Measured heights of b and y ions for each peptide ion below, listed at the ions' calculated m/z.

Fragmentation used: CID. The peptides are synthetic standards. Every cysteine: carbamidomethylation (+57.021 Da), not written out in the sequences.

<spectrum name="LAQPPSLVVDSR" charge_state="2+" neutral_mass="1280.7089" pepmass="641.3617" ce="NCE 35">
<masses>262.151 313.187 377.178 410.240 436.745 476.246 485.272 549.301 575.315 584.820 688.399 707.409 775.431 806.477 872.484 905.545 969.536 1020.572</masses>
<heights>80 150 70 10 40 70 719 130 70 30 10 20 10 20 70 30 999 60</heights>
<ann>"y2" "b3" "y3" "b4" "y8++" "y4" "y9++" "y10++" "y5" "y11++" "y6" "b7" "y7" "b8" "y8" "b9" "y9" "b10"</ann>
</spectrum>

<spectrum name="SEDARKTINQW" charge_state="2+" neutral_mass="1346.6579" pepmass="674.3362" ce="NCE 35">
<masses>205.097 217.082 280.127 332.109 333.156 395.216 403.146 447.199 451.241 473.267 508.262 508.785 559.247 560.283 566.299 572.291 630.820 661.330 687.342 788.390 789.425 901.474 945.526 1015.517 1016.564 1131.591 1143.575</masses>
<heights>20 60 10 80 90 50 20 140 30 50 60 999 160 70 480 440 40 20 170 100 100 400 30 350 150 40 30</heights>
<ann>"y1" "b2" "b5++" "b3" "y2" "y6++" "b4" "y3" "b8++" "y7++" "b9++" "y8++" "b5" "y4" "y9++" "b10++" "y10++" "y5" "b6" "b7" "y6" "b8" "y7" "b9" "y8" "y9" "b10"</ann>
</spectrum>

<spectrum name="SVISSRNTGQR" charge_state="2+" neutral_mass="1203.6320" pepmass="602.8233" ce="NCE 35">
<masses>175.119 187.108 288.148 300.192 303.178 360.199 387.224 409.715 423.227 451.738 453.231 461.247 509.773 515.767 559.307 575.290 630.357 731.391 744.400 818.423 845.448 902.469 905.455 1030.528</masses>
<heights>200 366 67 100 200 133 166 67 133 100 366 333 233 133 799 999 433 133 100 200 400 200 233 799</heights>
<ann>"y1" "b2" "y5++" "b3" "y2" "y3" "b4" "y7++" "b8++" "b9++" "y8++" "y4" "y9++" "b10++" "y10++" "y5" "b6" "y6" "b7" "y7" "b8" "b9" "y8" "b10"</ann>
</spectrum>

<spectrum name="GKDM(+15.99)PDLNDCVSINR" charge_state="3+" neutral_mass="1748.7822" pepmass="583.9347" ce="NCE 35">
<masses>175.119 186.124 245.143 289.162 294.677 374.692 387.179 402.246 432.206 444.200 448.186 489.278 501.713 545.239 588.346 631.263 651.809 660.266 674.779 725.327 731.321 748.377 773.350 782.840 788.343 863.404 887.393 977.447 1002.420 1162.450</masses>
<heights>10 10 10 60 20 50 30 160 50 60 130 999 100 50 50 380 170 50 50 20 40 100 70 10 20 60 60 20 30 10</heights>
<ann>"y1" "b2" "y4++" "y2" "y5++" "y6++" "b7++" "y3" "y7++" "b8++" "b4" "y4" "b9++" "b5" "y5" "b11++" "y11++" "b6" "b12++" "y12++" "b13++" "y6" "b7" "y13++" "b14++" "y7" "b8" "y8" "b9" "b10"</ann>
</spectrum>

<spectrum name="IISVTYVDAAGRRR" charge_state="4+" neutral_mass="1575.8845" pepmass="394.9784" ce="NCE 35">
<masses>227.175 229.477 267.819 300.842 308.194 314.207 343.712 355.197 401.226 421.902 450.760 488.607 514.324 532.291 582.815 632.349 675.865 677.387</masses>
<heights>60 20 10 70 10 10 70 40 140 20 999 170 20 110 190 20 10 30</heights>
<ann>"b2" "y6+++" "y7+++" "y8+++" "y5++" "b3" "y6++" "y9+++" "y7++" "y11+++" "y8++" "y13+++" "b5" "y9++" "y10++" "y11++" "y12++" "b6"</ann>
</spectrum>

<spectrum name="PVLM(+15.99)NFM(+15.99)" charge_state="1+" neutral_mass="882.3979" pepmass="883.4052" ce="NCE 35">
<masses>310.213 313.122 427.165 457.248 571.291 574.200 687.284 718.359 786.352</masses>
<heights>50 100 120 440 240 330 629 999 20</heights>
<ann>"b3" "y2" "y3" "b4" "b5" "y4" "y5" "b6" "y6"</ann>
</spectrum>